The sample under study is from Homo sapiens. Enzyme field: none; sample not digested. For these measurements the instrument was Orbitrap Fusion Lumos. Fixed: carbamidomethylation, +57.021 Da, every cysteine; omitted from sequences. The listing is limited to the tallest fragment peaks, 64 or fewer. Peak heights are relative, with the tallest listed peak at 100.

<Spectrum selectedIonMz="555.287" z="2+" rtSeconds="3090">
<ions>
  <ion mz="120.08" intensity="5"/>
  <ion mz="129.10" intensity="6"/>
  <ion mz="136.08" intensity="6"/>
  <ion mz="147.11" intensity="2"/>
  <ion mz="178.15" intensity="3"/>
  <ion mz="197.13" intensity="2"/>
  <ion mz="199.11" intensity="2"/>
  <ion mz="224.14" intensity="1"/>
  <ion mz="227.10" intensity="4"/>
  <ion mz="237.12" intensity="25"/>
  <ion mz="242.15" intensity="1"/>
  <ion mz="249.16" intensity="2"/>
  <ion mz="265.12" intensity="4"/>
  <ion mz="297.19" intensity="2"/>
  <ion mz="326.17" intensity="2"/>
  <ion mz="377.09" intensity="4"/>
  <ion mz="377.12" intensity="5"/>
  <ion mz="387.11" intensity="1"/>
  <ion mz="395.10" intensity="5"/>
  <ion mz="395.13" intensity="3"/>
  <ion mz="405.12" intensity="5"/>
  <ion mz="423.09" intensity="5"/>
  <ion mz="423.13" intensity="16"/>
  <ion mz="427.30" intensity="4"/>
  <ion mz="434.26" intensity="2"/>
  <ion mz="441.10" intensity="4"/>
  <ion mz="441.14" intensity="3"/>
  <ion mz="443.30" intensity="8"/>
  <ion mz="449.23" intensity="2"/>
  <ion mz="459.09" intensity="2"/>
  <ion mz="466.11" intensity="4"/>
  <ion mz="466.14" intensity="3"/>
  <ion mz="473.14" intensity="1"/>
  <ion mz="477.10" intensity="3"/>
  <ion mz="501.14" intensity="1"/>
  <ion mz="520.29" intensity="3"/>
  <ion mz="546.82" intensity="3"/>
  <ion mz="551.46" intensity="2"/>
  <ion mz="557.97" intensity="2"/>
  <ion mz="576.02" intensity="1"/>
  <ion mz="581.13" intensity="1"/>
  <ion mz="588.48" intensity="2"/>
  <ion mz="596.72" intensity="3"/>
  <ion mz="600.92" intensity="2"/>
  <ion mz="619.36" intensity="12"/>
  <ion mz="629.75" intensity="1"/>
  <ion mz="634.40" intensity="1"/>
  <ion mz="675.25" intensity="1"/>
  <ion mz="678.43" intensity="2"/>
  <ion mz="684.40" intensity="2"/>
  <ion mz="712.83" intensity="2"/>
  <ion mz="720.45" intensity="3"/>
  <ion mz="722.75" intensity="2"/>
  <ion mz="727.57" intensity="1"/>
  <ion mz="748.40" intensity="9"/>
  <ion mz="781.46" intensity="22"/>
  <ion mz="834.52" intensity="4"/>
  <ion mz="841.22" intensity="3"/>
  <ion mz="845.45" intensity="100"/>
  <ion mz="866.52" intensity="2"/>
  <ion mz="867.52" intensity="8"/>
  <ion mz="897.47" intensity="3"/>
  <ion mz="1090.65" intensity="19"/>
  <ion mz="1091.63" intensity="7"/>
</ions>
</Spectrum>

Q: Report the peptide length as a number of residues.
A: A total of 9 residues.

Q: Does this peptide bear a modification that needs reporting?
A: Yes. To be listed: oxidation on M8.

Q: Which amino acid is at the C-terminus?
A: V, valine.

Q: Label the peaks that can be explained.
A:
  520.29 y4
  619.36 y5
  748.40 y6
  265.12 b2
  845.45 b7
  684.40 y6-64
  781.46 y7-64
  237.12 a2
  199.11 internal PE-28
  227.10 internal PE
  326.17 internal PEV
  136.08 Imm-Y

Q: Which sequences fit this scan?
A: TYPEVVRM(ox)V
Confidence: secure

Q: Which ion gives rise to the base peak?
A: The peak at m/z 845.45 comes from b7, that is, the first 7 residues (TYPEVVR), charge 1+.

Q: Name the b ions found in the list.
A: b2 and b7.

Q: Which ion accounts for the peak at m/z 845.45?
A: At m/z 845.45: b7, corresponding to the first 7 residues (TYPEVVR), charge 1+.

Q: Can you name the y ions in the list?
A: y4, y5 and y6.